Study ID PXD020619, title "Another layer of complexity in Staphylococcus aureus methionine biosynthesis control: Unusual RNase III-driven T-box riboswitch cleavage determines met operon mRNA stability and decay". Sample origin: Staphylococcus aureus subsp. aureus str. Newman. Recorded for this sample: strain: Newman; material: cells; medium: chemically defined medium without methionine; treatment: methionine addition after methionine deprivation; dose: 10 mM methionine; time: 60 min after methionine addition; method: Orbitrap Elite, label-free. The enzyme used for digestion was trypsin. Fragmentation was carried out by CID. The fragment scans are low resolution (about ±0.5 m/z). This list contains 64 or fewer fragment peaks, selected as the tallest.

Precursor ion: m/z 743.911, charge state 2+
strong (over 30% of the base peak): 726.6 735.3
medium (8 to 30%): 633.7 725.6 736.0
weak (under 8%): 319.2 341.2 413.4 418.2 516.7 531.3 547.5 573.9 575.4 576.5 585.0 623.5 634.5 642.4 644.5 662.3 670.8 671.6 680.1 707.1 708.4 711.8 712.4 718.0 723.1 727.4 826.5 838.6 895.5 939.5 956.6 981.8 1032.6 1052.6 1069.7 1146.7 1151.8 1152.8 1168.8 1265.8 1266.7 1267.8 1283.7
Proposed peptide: QLVNHGH(cam)ILVDGK
Confidence: 0.75
Neutral mass: 1485.807 Da
Assigned peaks: 319.2 (y3+) | 418.2 (y4+) | 531.3 (y5+) | 644.5 (y6+) | 895.5 (y8+) | 1032.6 (y9+) | 1146.7 (y10+) | 573.9 (y10++) | 680.1 (y12++) | 1168.8 (b10+) | 1283.7 (b11+) | 642.4 (b11++) | 939.5 (b8-NH3+) | 1052.6 (b9-NH3+) | 1151.8 (b10-NH3+) | 1265.8 (b11-H2O+) | 1266.7 (b11-NH3+) | 633.7 (b11-H2O++) | 735.3 (precursor-H2O++) | 1152.8 (b10-NH3+ M+1) | 1267.8 (b11-NH3+ M+1)